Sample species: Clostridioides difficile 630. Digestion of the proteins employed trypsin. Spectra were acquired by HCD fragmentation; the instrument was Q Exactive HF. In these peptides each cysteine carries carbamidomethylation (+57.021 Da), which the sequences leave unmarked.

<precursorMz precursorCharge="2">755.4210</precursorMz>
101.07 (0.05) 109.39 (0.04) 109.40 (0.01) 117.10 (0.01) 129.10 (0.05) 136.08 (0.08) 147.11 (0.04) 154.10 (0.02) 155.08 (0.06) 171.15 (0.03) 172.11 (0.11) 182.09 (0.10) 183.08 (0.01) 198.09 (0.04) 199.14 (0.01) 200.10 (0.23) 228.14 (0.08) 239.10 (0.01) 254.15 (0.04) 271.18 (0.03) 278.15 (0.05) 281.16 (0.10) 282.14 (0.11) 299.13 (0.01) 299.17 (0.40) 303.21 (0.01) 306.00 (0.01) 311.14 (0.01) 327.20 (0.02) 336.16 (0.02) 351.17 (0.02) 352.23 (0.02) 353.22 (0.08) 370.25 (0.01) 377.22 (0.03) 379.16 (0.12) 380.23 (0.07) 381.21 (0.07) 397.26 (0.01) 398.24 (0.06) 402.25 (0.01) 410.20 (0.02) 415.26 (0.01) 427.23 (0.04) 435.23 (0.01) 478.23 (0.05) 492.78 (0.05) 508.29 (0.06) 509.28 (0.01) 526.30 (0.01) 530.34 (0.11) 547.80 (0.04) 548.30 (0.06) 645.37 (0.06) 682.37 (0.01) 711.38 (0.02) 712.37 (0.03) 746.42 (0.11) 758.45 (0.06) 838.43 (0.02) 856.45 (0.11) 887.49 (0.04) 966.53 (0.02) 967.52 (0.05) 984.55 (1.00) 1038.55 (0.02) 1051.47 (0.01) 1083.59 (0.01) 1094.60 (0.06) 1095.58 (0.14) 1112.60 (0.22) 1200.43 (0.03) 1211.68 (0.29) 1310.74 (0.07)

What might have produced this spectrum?
QAVVQPEIDNIRK 99%

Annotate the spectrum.
ion	m/z
y8	984.55
b3	299.17
y10	1211.68
b2	200.10
y9	1112.60
y9-NH3	1095.58
p-H2O++	746.42
b3-NH3	282.14
y4	530.34
a2	172.11
b3-H2O	281.16
b2-H2O	182.09
int VQ	228.14
b4-NH3	381.21
y11	1310.74
b4-H2O	380.23
b4	398.24
y6	758.45
b5-H2O	508.29
y9-H2O	1094.60
y9-NH3++	548.30
y5	645.37
y8++	492.78
y8-NH3	967.52
a1	101.07
y1-H2O	129.10
y1	147.11
y9-H2O++	547.80
y7	887.49
a3	271.18
int VV-CO	171.15
int VVQ	327.20
y8-H2O	966.53
int VV	199.14
y2	303.21
b2-NH3	183.08
b5	526.30
a4	370.25
b12++	682.37